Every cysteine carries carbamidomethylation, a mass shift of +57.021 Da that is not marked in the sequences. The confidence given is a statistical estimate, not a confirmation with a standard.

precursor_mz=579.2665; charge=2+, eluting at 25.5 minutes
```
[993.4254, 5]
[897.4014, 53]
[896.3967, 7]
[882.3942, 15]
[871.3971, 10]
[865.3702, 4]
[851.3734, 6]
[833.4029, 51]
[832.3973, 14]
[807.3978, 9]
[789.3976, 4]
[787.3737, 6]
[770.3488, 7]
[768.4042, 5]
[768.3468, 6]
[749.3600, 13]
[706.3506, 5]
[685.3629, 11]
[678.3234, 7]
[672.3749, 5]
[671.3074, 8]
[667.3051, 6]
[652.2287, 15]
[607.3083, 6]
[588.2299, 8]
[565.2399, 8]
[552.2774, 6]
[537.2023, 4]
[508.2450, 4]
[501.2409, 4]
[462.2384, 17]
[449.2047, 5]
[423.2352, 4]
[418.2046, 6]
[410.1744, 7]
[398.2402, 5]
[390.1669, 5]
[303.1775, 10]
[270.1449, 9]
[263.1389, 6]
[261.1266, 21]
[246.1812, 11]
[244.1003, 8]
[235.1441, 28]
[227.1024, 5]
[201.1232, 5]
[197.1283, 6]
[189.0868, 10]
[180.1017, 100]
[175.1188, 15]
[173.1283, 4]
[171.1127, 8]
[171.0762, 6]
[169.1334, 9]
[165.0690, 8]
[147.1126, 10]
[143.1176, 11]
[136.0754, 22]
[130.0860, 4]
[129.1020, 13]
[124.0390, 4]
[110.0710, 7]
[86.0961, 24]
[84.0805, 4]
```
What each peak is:
ion	m/z
y1	147.1126
y2	246.1812
y4	508.2450
y5	671.3074
y7	897.4014
y7^2	449.2047
b2	261.1266
y1-18	129.1020
y1-17	130.0860
y5-64	607.3083
y7-64	833.4029
b2-64	197.1283
internal PEY	390.1669
internal M[Oxidation]PEY	537.2023
internal PEYM[Oxidation]D	652.2287
Imm-K-17	84.0805
Imm-L/I	86.0961
Imm-Y	136.0754
Putative peptide: IM[Oxidation]PEYM[Oxidation]DVK (prob. 0.99)
Mods: oxidation on M2 and oxidation on M6 | Molecular formula: C50H80N10O17S2 | Bonds covered: 5 of 8 | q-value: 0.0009

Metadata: Sampled organism(s): Prevotella intermedia ATCC 25611 = DSM 20706. Sample details: strain: ATCC 25611; medium: brain-heart infusion and tryptic soy broth with hemin, vitamin K and cysteine; time: 24 h growth. The protease here was trypsin. Mass spectrometer: Orbitrap Fusion Lumos.